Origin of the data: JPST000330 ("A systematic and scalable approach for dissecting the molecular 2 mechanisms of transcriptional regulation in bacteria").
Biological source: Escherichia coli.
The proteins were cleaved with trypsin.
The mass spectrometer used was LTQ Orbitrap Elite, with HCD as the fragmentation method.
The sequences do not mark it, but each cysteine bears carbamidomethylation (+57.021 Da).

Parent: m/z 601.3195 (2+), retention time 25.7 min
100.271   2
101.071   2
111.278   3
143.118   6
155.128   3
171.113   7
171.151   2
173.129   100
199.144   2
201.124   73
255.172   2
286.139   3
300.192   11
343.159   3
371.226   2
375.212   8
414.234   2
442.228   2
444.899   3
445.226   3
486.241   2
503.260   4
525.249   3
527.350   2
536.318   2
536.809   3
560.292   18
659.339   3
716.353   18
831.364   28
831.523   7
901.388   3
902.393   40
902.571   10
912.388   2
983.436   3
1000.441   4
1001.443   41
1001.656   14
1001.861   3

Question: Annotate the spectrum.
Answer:
* 101.071 = immonium Q
* 143.118 = int. VA-CO
* 155.128 = y1
* 171.113 = int. VA
* 171.151 = int. VV-CO
* 173.129 = a2
* 199.144 = int. VV
* 201.124 = b2
* 286.139 = int. VAD
* 300.192 = b3
* 343.159 = int. VADG
* 371.226 = b4
* 375.212 = y3
* 486.241 = b5
* 503.260 = y4
* 525.249 = b6-H2O
* 560.292 = y5
* 659.339 = y6
* 716.353 = y7

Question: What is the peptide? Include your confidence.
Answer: TVVADGVGQGYK[Label:13C(6)15N(2)] [99%]

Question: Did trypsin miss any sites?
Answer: None.

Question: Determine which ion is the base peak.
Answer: Assignment for m/z 173.129: a2, i.e. the first 2 residues (TV), charge 1+, minus CO.